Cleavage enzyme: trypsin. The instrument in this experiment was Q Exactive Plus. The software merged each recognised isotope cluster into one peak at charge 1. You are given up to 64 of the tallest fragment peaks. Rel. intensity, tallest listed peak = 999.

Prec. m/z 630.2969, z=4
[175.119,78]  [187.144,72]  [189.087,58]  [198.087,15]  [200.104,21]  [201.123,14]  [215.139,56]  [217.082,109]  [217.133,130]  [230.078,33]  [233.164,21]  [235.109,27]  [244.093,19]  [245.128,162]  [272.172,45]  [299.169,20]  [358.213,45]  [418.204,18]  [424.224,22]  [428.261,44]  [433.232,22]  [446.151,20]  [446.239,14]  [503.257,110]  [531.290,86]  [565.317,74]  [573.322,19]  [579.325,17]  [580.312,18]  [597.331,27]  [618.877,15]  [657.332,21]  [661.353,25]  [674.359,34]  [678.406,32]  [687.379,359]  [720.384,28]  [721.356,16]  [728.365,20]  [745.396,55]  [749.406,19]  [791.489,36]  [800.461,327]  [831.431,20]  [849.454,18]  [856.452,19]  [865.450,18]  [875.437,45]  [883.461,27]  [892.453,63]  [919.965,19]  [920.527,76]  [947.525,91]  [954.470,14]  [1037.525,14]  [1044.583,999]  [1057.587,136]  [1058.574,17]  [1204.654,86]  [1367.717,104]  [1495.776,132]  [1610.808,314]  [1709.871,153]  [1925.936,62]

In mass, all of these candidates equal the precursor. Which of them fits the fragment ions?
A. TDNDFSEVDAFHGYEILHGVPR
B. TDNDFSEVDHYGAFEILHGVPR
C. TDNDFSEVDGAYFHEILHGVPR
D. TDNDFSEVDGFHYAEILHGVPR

It is C, TDNDFSEVDGAYFHEILHGVPR.

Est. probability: 0.99
Annotated peaks: y1 = 175.119, y2 = 272.172, y4 = 428.261, y5 = 565.317, y6 = 678.406, y7 = 791.489, y8 = 920.527, y9 = 1057.587, y10 = 1204.654, y11 = 1367.717, y13 = 1495.776, y14 = 1610.808, y15 = 1709.871, y16 2+ = 919.965, y17 = 1925.936, b2 = 217.082, b4 = 446.151, y17-H2O 2+ = 954.470, a2 = 189.087, internal-DGA = 244.093